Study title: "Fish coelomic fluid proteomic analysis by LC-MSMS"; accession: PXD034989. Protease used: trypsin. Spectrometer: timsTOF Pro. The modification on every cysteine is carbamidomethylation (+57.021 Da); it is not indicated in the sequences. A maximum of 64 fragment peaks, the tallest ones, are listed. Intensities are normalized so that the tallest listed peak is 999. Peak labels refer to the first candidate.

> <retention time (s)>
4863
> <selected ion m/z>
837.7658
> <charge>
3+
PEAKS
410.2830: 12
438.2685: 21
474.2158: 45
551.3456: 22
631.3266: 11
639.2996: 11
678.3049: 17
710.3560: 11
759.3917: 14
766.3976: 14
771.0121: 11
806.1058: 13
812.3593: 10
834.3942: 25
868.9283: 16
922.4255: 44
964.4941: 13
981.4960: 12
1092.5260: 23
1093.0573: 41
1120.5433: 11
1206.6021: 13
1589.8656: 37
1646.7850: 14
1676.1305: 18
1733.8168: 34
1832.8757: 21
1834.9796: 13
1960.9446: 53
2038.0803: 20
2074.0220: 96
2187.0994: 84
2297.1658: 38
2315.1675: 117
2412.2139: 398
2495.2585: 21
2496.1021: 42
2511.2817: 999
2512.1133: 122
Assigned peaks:
438.2685  b4
474.2158  y4
551.3456  b5
678.3049  y6
922.4255  y8
1092.5260  y10
1206.6021  y22++
1589.8656  b15
1646.7850  y15
1733.8168  y16
1832.8757  y17
1960.9446  y18
2038.0803  b19
2074.0220  y19
2187.0994  y20
2297.1658  y21-H2O
2315.1675  y21
2412.2139  y22
2511.2817  prec
Candidate: VPQIIQVSERPGDGLPFGFPDDK
Estimated probability: 99%
Modified residues: none
Molecular formula: C114H175N29O35
Calculated monoisotopic mass: 2510.2805 Da
Precursor mass error: -2.0 ppm
Explained intensity: 83%
Stretches of unproven order: E9-D13, G14-L15, P16-F17, G18-F19, P20-K23